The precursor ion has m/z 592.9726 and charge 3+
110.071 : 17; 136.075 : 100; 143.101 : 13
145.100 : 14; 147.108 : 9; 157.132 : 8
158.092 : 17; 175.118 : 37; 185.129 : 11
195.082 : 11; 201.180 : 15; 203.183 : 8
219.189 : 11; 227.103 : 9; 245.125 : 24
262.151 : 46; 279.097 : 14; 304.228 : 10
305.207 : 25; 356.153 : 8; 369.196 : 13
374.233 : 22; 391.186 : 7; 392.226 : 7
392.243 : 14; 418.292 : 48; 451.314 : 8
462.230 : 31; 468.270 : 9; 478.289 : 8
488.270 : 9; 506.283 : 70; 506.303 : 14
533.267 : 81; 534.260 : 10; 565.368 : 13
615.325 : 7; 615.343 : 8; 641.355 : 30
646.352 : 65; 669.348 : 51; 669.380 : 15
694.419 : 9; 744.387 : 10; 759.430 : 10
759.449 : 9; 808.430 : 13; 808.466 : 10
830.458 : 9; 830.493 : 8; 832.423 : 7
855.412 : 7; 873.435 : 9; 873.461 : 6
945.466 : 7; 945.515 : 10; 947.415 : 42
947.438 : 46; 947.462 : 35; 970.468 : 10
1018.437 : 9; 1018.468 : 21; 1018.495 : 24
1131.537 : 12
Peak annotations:
- 175.118: y1
- 262.151: y2
- 391.186: y3
- 462.230: y4
- 533.267: y5
- 646.352: y6
- 759.430: y7
- 830.458: y8
- 945.515: y9
- 392.243: b1
- 506.283: b2
- 669.348: b3
- 832.423: b4
- 947.438: b5
- 1018.468: b6
- 158.092: y1-NH3
- 245.125: y2-NH3
- 488.270: b2-H2O
- 478.289: a2
- 641.355: a3
- 157.132: int. AL-CO
- 185.129: int. AL
- 279.097: int. YD
- 136.075: Imm-Y
Sequence: [iTRAQ8plex]-SNYYDALLAAESR
Probability: 99%
Formula: C71[13C]7H121N20[15N]O26; Monoisotopic mass: 1775.8997 Da; Precursor mass error: -2.1 ppm; Share of listed intensity explained: 57%; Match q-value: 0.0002; Order not fixed by the main ion series: none

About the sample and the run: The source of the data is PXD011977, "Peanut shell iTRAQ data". The sample was obtained from Arachis hypogaea. The sample: run type: fraction series; material: shell; extract: high-pH reversed-phase peptide fraction; itraq channels: mixed treatment conditions. Proteolytic enzyme: trypsin. The data come from TripleTOF 5600.